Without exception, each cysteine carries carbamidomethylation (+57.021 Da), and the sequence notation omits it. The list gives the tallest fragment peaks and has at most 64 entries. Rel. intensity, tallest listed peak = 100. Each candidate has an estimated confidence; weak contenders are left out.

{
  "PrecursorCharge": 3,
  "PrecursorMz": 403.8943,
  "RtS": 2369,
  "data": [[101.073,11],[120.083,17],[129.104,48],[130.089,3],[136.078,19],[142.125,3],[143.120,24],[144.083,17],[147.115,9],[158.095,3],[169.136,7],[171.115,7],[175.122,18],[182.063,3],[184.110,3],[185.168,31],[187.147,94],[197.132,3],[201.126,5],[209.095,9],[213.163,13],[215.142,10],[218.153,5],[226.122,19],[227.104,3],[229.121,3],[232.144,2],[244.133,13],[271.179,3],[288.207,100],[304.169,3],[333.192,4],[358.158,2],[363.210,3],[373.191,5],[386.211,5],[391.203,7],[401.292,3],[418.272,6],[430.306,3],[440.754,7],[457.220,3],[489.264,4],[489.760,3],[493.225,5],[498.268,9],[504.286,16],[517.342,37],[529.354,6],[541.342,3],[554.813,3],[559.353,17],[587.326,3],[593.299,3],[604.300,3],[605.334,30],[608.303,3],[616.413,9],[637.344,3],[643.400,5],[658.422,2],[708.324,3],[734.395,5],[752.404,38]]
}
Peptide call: TLDKFTTDIR
ID confidence: 99%
Calculated monoisotopic mass: 1208.6401 Da
Explained intensity: 52%
Cleavages seen: 8 of 9
Protein's organism: Brochothrix thermosphacta
Measured neutral mass: 1208.661 Da
Order not shown by the fragments: T7-D8
Peak identities: 120.083 imm(F), 158.095 y1-NH3+, 175.122 y1+, 187.147 a2+, 197.132 b2-H2O+, 201.126 internal LD-CO, 215.142 b2+, 229.121 internal LD, 244.133 y4-NH3++, 271.179 y2-NH3+, 288.207 y2+, 386.211 y3-NH3+, 391.203 internal DKF, 440.754 y7++, 489.264 y8-H2O++, 489.760 y8-NH3++, 498.268 y8++, 504.286 y4+, 554.813 y9++, 587.326 b5-H2O+, 605.334 b5+, 734.395 y6-H2O+, 752.404 y6+

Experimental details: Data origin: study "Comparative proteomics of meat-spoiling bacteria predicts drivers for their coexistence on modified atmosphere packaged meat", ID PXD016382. Experimental condition: material: bacterial cells; medium: meat simulation medium; time: exponential growth phase. Peptides were generated by digestion with trypsin. MS2 spectra: HCD, acquired on Q Exactive HF-X.